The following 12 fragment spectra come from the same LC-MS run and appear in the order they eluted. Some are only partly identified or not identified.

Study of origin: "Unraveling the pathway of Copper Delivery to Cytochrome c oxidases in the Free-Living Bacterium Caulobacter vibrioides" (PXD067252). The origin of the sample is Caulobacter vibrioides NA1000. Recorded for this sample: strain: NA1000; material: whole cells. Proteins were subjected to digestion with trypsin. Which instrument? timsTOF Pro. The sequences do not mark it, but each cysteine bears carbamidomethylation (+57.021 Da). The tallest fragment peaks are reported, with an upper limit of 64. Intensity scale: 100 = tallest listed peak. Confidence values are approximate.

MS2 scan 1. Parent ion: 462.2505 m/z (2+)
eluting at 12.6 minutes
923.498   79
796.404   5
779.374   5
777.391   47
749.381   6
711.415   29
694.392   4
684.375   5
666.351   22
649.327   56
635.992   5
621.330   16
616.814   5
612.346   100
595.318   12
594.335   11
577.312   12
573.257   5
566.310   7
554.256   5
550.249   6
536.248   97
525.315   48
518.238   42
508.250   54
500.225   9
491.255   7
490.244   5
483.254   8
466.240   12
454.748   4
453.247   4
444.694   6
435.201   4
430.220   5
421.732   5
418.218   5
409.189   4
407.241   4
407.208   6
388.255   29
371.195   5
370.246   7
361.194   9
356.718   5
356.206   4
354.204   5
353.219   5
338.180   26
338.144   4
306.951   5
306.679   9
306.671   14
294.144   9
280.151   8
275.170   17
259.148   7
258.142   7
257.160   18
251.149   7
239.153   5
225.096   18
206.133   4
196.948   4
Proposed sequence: (pyro)-ETVSHLQK
Probability correct: 70%
Other contenders: other [30%]
Peak labels: 612.346 is y5, 536.248 is b5, 923.498 is prec, 649.327 is b6, 508.250 is a5, 525.315 is y4, 777.391 is b7, 518.238 is b5-H2O, 388.255 is y3, 711.415 is y6, 338.180 is int SHL, 257.160 is y2-H2O, 275.170 is y2, 466.240 is int SHLQ, 595.318 is y5-NH3, 594.335 is y5-H2O, 294.144 is b3-H2O, 306.679 is y5(2+), 251.149 is int HL, 258.142 is y2-NH3, 370.246 is y3-H2O, 356.206 is y6(2+), 453.247 is prec-H2O(2+), 694.392 is y6-NH3

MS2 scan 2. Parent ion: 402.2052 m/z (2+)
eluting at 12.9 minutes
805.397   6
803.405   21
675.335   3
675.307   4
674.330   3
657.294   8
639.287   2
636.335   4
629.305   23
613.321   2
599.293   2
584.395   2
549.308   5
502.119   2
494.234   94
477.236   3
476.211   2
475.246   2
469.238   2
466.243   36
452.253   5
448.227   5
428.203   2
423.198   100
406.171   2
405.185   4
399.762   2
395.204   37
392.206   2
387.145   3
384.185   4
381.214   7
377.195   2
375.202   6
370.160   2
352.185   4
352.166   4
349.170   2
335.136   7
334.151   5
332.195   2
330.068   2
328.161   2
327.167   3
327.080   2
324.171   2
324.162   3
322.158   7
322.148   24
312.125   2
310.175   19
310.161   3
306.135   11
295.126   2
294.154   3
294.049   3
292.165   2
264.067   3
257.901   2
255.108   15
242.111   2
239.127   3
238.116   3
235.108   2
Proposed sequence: QGS(-h2o)PAAYK
Probability correct: 30%
Other contenders: other [70%]
Peak labels: 423.198 is b5, 494.234 is b6, 395.204 is a5, 466.243 is a6, 629.305 is a7, 803.405 is prec, 310.175 is y2, 255.108 is b3, 657.294 is b7, 335.136 is b4-NH3, 381.214 is y3, 452.253 is y4, 334.151 is b4-H2O, 549.308 is y5, 352.166 is b4, 405.185 is b5-H2O, 238.116 is int S(-h2o)PA, 675.335 is y7, 292.165 is y2-H2O, 639.287 is b7-H2O, 235.108 is int AY, 406.171 is b5-NH3

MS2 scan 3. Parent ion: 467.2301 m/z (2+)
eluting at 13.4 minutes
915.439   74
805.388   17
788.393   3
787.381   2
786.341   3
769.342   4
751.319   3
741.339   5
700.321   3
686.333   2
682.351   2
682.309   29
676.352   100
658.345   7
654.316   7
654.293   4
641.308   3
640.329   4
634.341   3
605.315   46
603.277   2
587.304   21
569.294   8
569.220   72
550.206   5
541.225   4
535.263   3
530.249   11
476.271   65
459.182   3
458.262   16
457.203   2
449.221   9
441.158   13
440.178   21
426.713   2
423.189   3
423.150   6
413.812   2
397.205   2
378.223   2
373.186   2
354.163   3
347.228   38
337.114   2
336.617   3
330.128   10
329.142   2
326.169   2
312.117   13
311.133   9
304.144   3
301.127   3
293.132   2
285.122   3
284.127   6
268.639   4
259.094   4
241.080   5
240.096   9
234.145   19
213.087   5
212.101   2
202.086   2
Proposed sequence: QQ(deam)AEEISK
Probability correct: 98%
Other contenders: n/a
Chemical formula: C38H64N10O17; Theoretical neutral mass: 932.4451 Da
Peak labels: 676.352 is y6, 569.220 is b5-H2O, 476.271 is y4, 605.315 is y5, 347.228 is y3, 682.309 is b6-H2O, 440.178 is b4-H2O, 587.304 is y5-H2O, 234.145 is y2, 805.388 is y7, 458.262 is y4-H2O, 441.158 is b4-NH3, 312.117 is b3-NH3, 330.128 is int Q(deam)AE, 240.096 is b2-H2O, 311.133 is b3-H2O, 658.345 is y6-H2O, 241.080 is b2-NH3, 769.342 is b7-H2O, 259.094 is int EE, 700.321 is b6, 787.381 is y7-H2O, 329.142 is b3

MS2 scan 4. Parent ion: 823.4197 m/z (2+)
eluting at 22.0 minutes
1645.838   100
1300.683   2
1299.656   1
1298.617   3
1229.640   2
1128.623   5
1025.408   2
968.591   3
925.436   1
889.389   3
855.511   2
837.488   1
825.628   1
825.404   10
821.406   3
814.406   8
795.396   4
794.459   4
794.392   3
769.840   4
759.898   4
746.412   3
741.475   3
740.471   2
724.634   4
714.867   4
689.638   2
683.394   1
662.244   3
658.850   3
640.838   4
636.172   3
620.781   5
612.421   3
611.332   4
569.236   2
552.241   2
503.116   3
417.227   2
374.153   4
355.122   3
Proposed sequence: SNQSTCIN(deam)QRPLVK
Probability correct: 45%
Other contenders: SNQSTCINQ(deam)RPLVK [40%]; other [15%]
The site of the modification is ambiguous.
Peak labels (first sequence): 1645.838 is prec, 814.406 is prec-H2O(2+), 1128.623 is y9, 612.421 is y5, 968.591 is y8, 658.850 is y11(2+), 855.511 is y7, 740.471 is y6, 1299.656 is y11-NH3

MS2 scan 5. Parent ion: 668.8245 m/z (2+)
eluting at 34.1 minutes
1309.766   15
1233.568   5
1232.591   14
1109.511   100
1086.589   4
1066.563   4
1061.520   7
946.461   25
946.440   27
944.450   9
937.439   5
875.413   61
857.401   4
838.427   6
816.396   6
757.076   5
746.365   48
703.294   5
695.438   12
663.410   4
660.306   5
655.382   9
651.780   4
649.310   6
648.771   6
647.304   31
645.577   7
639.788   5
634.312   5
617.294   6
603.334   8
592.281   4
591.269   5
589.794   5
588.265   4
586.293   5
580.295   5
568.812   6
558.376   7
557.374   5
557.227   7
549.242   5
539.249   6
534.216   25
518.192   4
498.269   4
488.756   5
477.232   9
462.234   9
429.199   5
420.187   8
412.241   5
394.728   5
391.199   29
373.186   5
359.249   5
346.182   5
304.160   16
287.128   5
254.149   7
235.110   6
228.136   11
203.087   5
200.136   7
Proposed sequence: NIYAQ(deam)VIDDER
Probability correct: 99%
Other contenders: n/a
Chemical formula: C57H89N15O22; Theoretical neutral mass: 1335.6307 Da
Peak labels: 1109.511 is y9, 875.413 is y7, 746.365 is y6, 647.304 is y5, 391.199 is b3, 946.440 is y8, 534.216 is y4, 304.160 is y2, 228.136 is b2, 477.232 is int IYAQ(deam), 462.234 is b4, 200.136 is a2, 235.110 is int YA, 373.186 is b3-H2O, 660.306 is prec-NH3(2+), 591.269 is b5, 429.199 is y7-H2O(2+), 857.401 is y7-H2O

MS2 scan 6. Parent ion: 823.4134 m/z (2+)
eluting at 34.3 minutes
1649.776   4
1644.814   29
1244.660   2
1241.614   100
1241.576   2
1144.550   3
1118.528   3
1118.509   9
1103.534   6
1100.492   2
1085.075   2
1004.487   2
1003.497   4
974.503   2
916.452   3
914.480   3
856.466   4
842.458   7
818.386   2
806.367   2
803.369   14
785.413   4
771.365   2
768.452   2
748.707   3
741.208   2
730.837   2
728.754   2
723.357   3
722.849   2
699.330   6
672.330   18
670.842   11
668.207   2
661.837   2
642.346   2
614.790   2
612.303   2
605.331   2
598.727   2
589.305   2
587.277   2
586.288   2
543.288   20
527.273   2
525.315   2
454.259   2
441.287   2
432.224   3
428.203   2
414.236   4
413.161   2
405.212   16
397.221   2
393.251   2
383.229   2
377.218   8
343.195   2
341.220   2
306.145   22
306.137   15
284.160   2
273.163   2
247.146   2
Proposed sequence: TGFVPSGSGAIEPGRVD
Probability correct: 99%
Other contenders: n/a
Chemical formula: C71H112N20O25; Theoretical neutral mass: 1644.8107 Da
Peak labels: 1241.614 is y13, 306.145 is b3, 543.288 is y5, 672.330 is y6, 405.212 is b4, 670.842 is y14(2+), 377.218 is a4, 1103.534 is b12, 785.413 is y7, 1144.550 is y12, 612.303 is y13-H2O(2+), 284.160 is int VPS, 974.503 is b11, 589.305 is b6, 661.837 is y14-H2O(2+)

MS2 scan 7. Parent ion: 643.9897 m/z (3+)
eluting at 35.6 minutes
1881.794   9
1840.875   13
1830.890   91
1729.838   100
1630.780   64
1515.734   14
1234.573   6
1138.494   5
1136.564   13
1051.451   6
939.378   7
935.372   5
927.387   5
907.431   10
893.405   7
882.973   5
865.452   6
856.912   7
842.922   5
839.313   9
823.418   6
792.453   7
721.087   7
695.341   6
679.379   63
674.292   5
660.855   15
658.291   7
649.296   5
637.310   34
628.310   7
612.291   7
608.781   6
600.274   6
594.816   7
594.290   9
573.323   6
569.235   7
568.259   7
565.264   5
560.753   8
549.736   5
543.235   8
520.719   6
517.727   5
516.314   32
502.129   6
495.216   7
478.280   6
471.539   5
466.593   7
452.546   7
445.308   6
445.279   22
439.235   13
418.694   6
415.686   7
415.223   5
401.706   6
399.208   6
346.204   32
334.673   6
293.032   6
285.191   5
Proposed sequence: VTVDLEHN(deam)DNIYAVAAGK
Probability correct: 65%
Other contenders: VTVDLEHNDN(deam)IYAVAAGK [30%]
The site of the modification is ambiguous.
Peak labels (first sequence): 1729.838 is y16, 1830.890 is y17, 1630.780 is y15, 679.379 is y7, 637.310 is y12(2+), 346.204 is y4, 516.314 is y6, 445.279 is y5, 1515.734 is y14, 1136.564 is y11, 907.431 is y17-NH3(2+), 560.753 is b10-H2O(2+), 628.310 is y12-H2O(2+), 792.453 is y8, 856.912 is y16-NH3(2+), 1234.573 is b11-NH3, 1138.494 is b10, 415.223 is b4

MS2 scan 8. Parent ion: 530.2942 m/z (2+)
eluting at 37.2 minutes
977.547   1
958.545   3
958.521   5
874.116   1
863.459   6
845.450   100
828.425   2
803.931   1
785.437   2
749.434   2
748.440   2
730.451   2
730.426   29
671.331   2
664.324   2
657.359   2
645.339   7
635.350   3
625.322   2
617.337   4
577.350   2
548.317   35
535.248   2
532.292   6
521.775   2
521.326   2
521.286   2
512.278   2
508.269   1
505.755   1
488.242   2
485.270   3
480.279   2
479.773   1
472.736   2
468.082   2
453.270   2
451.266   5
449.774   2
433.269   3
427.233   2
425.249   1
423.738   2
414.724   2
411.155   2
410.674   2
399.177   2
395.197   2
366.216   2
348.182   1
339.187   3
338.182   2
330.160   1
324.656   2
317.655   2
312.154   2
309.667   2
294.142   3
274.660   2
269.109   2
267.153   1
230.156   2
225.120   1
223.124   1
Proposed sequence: TIDLS(-h2o)PLYR
Probability correct: 70%
Other contenders: TID(-h2o)LSPLYR [15%]; other [15%]
The site of the modification is ambiguous.
Peak labels (first sequence): 845.450 is y7, 548.317 is y4, 730.426 is y6, 451.266 is y3, 617.337 is y5, 958.545 is y8, 312.154 is b3-H2O, 338.182 is y2, 274.660 is y4(2+), 521.286 is prec-H2O(2+), 828.425 is y7-NH3, 512.278 is b5, 414.724 is y7-NH3(2+), 521.775 is prec-NH3(2+), 479.773 is y8(2+), 330.160 is b3

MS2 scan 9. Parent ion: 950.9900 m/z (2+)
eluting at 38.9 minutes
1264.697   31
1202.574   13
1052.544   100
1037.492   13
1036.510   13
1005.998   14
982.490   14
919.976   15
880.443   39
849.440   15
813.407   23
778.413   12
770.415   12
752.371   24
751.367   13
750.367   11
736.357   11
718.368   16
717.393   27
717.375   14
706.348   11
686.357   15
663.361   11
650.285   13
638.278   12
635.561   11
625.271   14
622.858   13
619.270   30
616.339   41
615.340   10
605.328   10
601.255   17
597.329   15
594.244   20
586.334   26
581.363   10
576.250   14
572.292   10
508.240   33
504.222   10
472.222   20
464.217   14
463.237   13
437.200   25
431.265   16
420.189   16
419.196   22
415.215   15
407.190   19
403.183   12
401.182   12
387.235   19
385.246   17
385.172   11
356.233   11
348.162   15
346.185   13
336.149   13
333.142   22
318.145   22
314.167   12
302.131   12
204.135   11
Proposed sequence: AYTTAQ(deam)LVTAYTNANLGK
Probability correct: 98%
Other contenders: n/a
Chemical formula: C84H133N21O29; Theoretical neutral mass: 1899.9578 Da
Peak labels: 1052.544 is y10, 616.339 is y6, 880.443 is y8, 508.240 is b5, 1264.697 is y12, 619.270 is b6-H2O, 717.393 is y7, 437.200 is b4, 318.145 is b3-H2O, 419.196 is b4-H2O, 385.246 is int LVTA, 431.265 is y4, 849.440 is b8, 336.149 is b3, 401.182 is int TNAN, 403.183 is int TTAQ(deam), 204.135 is y2, 750.367 is b7

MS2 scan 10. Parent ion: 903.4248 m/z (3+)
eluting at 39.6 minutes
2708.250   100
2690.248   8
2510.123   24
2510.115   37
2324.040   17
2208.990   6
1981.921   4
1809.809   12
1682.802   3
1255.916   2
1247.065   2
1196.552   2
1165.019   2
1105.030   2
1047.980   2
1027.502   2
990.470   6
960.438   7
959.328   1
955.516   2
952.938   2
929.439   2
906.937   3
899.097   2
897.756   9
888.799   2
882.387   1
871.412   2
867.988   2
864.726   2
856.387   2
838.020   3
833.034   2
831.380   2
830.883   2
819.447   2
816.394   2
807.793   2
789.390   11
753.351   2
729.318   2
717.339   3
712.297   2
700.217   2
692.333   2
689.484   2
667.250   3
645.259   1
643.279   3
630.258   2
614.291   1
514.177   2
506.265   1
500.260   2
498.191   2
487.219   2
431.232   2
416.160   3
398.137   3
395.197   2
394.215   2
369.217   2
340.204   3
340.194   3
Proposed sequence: VVWDNDGLGASYRDEEIPADLMDK
Probability correct: 90%
Other contenders: n/a
Chemical formula: C117H178N30O42S; Theoretical neutral mass: 2707.2436 Da
Peak labels: 2708.250 is prec, 2510.115 is y22, 2324.040 is y21, 1809.809 is y16, 789.390 is y7, 897.756 is prec-NH3(3+), 960.438 is b17(2+), 990.470 is y18(2+), 2208.990 is y20, 717.339 is b13(2+), 643.279 is int PADLMD, 1047.980 is y19(2+), 712.297 is b6-NH3, 1027.502 is b10, 729.318 is b6, 500.260 is b4, 692.333 is y6, 952.938 is y17-H2O(2+), 395.197 is y7(2+), 1247.065 is y22-NH3(2+), 506.265 is y4, 882.387 is b8-NH3, 614.291 is b5

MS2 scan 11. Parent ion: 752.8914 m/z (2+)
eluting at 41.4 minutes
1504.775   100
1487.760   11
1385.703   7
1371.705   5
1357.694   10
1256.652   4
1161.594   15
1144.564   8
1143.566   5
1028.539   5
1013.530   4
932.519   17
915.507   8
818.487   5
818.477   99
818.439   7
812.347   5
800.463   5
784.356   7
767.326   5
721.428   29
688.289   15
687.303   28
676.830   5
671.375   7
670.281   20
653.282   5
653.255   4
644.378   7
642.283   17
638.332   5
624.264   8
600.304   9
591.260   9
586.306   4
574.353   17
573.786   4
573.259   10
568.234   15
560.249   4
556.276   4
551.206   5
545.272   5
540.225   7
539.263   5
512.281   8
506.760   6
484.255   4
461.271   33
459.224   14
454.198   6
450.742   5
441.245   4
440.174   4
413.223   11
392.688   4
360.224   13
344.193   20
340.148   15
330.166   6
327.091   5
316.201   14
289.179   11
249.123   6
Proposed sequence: FTLD(-h2o)NNPFLTAAAK
Probability correct: 55%
Other contenders: FT(-h2o)LDNNPFLTAAAK [20%]; other [25%]
The site of the modification is ambiguous.
Peak labels (first sequence): 1504.775 is prec, 818.477 is y8, 461.271 is y5, 721.428 is y7, 687.303 is b6, 344.193 is b3-H2O, 670.281 is b6-NH3, 574.353 is y6, 932.519 is y9, 459.224 is b4, 360.224 is y4, 573.259 is b5, 1357.694 is y13, 915.507 is y9-NH3, 784.356 is b7, 249.123 is b2, 1028.539 is y10-H2O, 800.463 is y8-H2O, 545.272 is a5, 1143.566 is y11, 767.326 is b7-NH3, 1256.652 is y12

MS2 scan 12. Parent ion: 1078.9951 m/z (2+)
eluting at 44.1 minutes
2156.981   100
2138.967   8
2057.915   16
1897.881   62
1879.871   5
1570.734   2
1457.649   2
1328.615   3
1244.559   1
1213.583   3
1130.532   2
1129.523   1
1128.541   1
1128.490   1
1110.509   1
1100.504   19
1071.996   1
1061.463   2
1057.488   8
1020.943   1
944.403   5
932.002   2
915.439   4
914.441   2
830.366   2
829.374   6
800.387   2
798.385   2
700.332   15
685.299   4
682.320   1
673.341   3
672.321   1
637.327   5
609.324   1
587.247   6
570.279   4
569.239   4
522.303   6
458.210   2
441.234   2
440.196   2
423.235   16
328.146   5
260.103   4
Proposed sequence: VCPTELEDLADNYDVFTR
Probability correct: 99%
Other contenders: n/a
Chemical formula: C93H141N23O34S; Theoretical neutral mass: 2155.9732 Da
Peak labels: 2156.981 is prec, 1897.881 is y16, 1100.504 is y9, 423.235 is y3, 2057.915 is y17, 700.332 is b6, 1057.488 is b9, 587.247 is b5, 829.374 is b7, 522.303 is y4, 1879.871 is y16-H2O, 637.327 is y5, 944.403 is b8, 260.103 is b2, 569.239 is b5-H2O, 570.279 is int PTELE, 685.299 is int PTELED, 1213.583 is y10, 1328.615 is y11, 441.234 is int PTEL, 1457.649 is y12, 440.196 is b4-H2O, 914.441 is y7, 800.387 is y6, 1570.734 is y13, 458.210 is b4, 1020.943 is y17-NH3(2+), 1110.509 is b10-H2O, 1128.541 is b10, 682.320 is b6-H2O